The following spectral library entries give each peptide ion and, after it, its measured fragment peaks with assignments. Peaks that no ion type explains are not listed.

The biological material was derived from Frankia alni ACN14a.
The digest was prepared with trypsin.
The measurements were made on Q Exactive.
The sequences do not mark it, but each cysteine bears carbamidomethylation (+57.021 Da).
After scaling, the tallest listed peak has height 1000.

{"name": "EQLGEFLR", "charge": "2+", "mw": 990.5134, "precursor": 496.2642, "mz_array": [84.045, 86.097, 101.071, 102.055, 112.087, 120.081, 143.118, 157.110, 158.093, 159.077, 171.113, 175.119, 187.072, 230.114, 233.165, 240.098, 258.109, 261.160, 271.176, 288.203, 300.156, 334.141, 353.182, 410.203, 418.243, 422.738, 423.229, 435.271, 447.224, 546.303, 564.314, 603.326, 604.314, 621.336, 717.392, 734.419, 845.454], "intensity_array": [222, 921, 34, 221, 30, 184, 32, 13, 44, 24, 59, 432, 76, 23, 40, 617, 211, 23, 60, 117, 69, 51, 110, 36, 33, 65, 13, 338, 25, 28, 164, 52, 36, 1000, 30, 619, 47], "ion": ["immonium E-H2O", "immonium L/I", "immonium Q", "a(1)", "immonium R-NH3", "immonium F", "int. LG-CO", "y(1)-H2O", "y(1)-NH3", "int. GE-CO", "int. LG", "y(1)", "int. GE", "a(2)", "int. FL-CO", "b(2)-H2O", "b(2)", "int. FL", "y(2)-NH3", "y(2)", "int. LGE", "int. GEF", "b(3)-H2O", "b(4)-H2O", "y(3)-NH3", "y(7)-H2O++", "y(7)-NH3++", "y(3)", "int. LGEF", "y(4)-H2O", "y(4)", "y(5)-H2O", "y(5)-NH3", "y(5)", "y(6)-NH3", "y(6)", "y(7)-NH3"]}
ID confidence: confident, 99%

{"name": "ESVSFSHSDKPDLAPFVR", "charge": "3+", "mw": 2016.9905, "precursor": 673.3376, "mz_array": [158.092, 159.113, 169.097, 175.119, 185.092, 187.108, 189.087, 199.071, 213.087, 217.082, 225.098, 245.127, 259.657, 274.186, 298.141, 326.170, 340.124, 385.171, 397.205, 427.157, 457.758, 459.198, 468.219, 501.281, 518.309, 521.807, 568.293, 589.346, 622.839, 623.341, 630.322, 649.785, 667.334, 682.355, 691.365, 702.432, 734.882, 808.417, 817.459, 842.931, 843.422, 851.932, 892.953, 901.466, 914.512, 944.984, 945.483, 958.399, 976.411, 1042.609, 1086.482, 1104.495, 1157.630, 1244.659], "intensity_array": [50, 139, 58, 387, 65, 104, 211, 365, 216, 283, 234, 60, 92, 56, 207, 113, 61, 172, 64, 80, 164, 93, 124, 72, 1000, 73, 142, 437, 100, 104, 68, 66, 233, 63, 283, 592, 422, 236, 291, 84, 103, 622, 57, 183, 968, 74, 112, 103, 62, 175, 87, 68, 133, 211], "ion": ["y(1)-NH3", "int. SV-CO", "int. AP", "y(1)", "int. PD-CO", "int. SV", "a(2)", "b(2)-H2O", "int. PD", "b(2)", "int. SH", "int. PF", "y(4)++", "y(2)", "b(3)-H2O", "int. PDL", "int. HSD", "b(4)-H2O", "int. PDLA", "int. SHSD", "y(8)++", "int. SFSH", "int. HSDK", "y(4)-NH3", "y(4)", "y(9)++", "y(15)+++", "y(5)", "y(11)++", "y(11)++ 13C", "y(17)+++", "b(12)-H2O++", "prec-H2O+++", "y(12)-H2O++", "y(12)++", "y(6)", "y(13)++", "y(14)++", "y(7)", "y(15)-H2O++", "y(15)-NH3++", "y(15)++", "y(16)-NH3++", "y(16)++", "y(8)", "y(17)++", "y(17)++ 13C", "b(9)-H2O", "b(9)", "y(9)", "b(10)-H2O", "b(10)", "y(10)", "y(11)"]}
ID confidence: confident, 99%